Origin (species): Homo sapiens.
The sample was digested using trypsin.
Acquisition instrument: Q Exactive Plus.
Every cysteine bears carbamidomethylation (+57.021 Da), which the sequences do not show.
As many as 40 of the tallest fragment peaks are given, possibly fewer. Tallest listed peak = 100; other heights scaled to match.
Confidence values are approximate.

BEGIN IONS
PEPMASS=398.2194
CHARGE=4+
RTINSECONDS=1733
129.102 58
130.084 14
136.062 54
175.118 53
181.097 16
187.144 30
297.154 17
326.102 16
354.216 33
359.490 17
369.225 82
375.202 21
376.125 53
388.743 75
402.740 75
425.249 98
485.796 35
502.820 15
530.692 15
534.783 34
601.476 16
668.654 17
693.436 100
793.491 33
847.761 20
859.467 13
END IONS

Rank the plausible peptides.
KGPAAPPPT(+79.97)PVKPPR, high, 99%

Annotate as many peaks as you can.
175.118 y1, 369.225 y3, 693.436 y6, 534.783 y9^2, 354.216 b4, 425.249 b5, 388.743 y7-H3PO4^2, 485.796 y9-H3PO4^2, 297.154 internal GPAA, 376.125 internal PPT(+79.97)

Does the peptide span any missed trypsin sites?
Yes; the enzyme missed 1, after K1.

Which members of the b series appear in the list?
b4 and b5.